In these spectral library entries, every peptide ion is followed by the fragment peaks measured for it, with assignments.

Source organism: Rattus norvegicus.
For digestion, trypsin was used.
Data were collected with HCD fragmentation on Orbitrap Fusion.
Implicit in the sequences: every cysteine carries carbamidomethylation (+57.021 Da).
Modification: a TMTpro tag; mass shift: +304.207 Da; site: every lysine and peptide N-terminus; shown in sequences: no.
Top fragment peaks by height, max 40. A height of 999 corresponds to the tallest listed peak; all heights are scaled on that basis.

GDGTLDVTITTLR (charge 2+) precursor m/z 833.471
173.5011 450
175.1189 490 y1+
187.1440 99
226.1185 109
230.1702 294
233.1801 120
271.1761 100 y2-NH3+
305.2143 275 tag ion
362.2356 121 b1+
403.2796 118
404.2827 229
451.3196 284
452.2827 129
477.2627 366 b2+
490.2981 109 y4+
523.2778 119
532.2828 92
635.3316 124 b4+
646.4381 207
647.4406 228
704.4299 117 y6+
748.4144 137 b5+
759.4721 107
803.4979 999 y7+
811.4567 176
824.4651 124 prec-H2O++
863.4422 421 b6+
918.5234 137 y8+
962.5100 127 b7+
1045.5481 115 b8-H2O+
1063.5596 115 b8+
1189.6772 778 y11+
1488.7799 98
1491.7902 116
1493.7931 97
1504.7955 250
1505.7963 542
1508.8080 290
1509.8097 441
1510.8134 549
Estimated confidence: 99%